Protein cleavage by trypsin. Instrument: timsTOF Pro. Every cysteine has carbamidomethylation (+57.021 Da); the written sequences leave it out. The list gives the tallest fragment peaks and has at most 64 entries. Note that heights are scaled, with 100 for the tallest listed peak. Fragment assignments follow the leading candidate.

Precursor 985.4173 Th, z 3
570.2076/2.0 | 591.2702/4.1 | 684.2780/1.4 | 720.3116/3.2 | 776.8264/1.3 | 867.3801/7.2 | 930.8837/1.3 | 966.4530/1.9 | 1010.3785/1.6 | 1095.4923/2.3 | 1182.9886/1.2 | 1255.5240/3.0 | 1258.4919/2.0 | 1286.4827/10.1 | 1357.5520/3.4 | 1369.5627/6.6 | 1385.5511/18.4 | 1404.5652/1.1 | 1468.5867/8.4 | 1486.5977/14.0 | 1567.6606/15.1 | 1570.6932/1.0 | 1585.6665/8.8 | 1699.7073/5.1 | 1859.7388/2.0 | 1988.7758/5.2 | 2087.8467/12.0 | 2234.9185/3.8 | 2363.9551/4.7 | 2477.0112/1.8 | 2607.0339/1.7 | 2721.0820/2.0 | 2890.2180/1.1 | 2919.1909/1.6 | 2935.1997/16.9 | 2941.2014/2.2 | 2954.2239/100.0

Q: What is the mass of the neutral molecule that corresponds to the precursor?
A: Result 2953.230 Da; calc: (m/z − 1.00728) × 3.

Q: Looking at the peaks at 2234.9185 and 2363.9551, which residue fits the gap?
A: Spacing 129.0366 -> glutamate (E), residue mass 129.0426.

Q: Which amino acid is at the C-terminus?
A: Lysine, symbol K.

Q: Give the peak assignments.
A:
  591.2702 y5
  720.3116 y6 +E
  867.3801 y7 +F
  966.4530 y8 +V
  1095.4923 y9 +E
  1255.5240 y10 +C
  1369.5627 y11 +N
  1010.3785 b10
  570.2076 b11^2 +E
  1286.4827 b12 +F
  1385.5511 b13 +V
  1486.5977 b14 +T
  1585.6665 b15 +V
  1699.7073 b16 +N
  1859.7388 b17 +C
  1988.7758 b18 +E
  2087.8467 b19 +V
  2234.9185 b20 +F
  2363.9551 b21 +E
  2607.0339 b23 +NE
  2721.0820 b24 +N
  1404.5652 b25^2 +S
  776.8264 y13-NH3^2
  684.2780 b13-H2O^2
  1468.5867 b14-H2O
  1567.6606 b15-H2O
  1258.4919 a12
  1357.5520 a13
  2954.2239 precursor

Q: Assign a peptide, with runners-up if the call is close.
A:
* GSHSHDM[Oxidation]GGQEFVTVNCEVFENENSK | 99%

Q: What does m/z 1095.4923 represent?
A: The peak at m/z 1095.4923 is assigned to y9, which represents the last 9 residues (EVFENENSK), charge 1+.

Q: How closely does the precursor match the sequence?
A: Using the theoretical m/z of 985.4154, one obtains an error of +2.0 ppm.

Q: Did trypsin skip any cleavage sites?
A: No missed cleavages.